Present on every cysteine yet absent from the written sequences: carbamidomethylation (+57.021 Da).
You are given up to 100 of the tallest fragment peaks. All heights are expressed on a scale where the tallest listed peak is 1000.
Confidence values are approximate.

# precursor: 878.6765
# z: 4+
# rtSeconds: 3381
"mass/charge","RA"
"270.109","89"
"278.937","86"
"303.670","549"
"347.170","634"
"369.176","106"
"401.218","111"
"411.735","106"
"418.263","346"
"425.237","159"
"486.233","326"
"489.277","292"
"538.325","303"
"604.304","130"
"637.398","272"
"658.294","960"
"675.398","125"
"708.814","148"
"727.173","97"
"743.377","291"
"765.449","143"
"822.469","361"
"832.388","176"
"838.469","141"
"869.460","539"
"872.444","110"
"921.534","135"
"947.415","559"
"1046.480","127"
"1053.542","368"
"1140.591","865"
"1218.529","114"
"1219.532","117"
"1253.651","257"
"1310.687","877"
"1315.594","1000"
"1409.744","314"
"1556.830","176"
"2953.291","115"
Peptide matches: {"PVVDLVQAVTADNYFGSTFATPGDVDNNDNSLR": "fairly confident"}
Formula: C152H231N41O55; Explained intensity: 37%; Precursor neutral mass: 3510.677 Da; Order not fixed by the main ion series: P1-A8, T10-A20, G23-D24, N30-R33
Annotation: 489.277 -> y(4); 604.304 -> y(5); 832.388 -> y(7); 947.415 -> y(8); 1046.480 -> y(9); 1218.529 -> y(11); 1315.594 -> y(12); 658.294 -> y(12)++; 708.814 -> y(13)++; 822.469 -> b(8); 921.534 -> b(9); 270.109 -> int. PGD; 369.176 -> int. PGDV; 1219.532 -> y(11) iso1

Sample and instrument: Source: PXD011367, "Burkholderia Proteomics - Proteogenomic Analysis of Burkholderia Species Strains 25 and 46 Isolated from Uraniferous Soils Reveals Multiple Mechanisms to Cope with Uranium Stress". The sample under study is from Burkholderia sp. H5.7(2011). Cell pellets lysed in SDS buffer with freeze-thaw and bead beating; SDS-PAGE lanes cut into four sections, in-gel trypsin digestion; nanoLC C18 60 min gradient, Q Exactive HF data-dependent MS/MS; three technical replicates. The sample: strain: SRS-46; genome: SAMN08567954; material: cells; treatment: uranyl nitrate; dose: 1000 µM uranium; time: 1 day; medium: 4 M medium with 0.04% yeast extract. Enzyme: trypsin.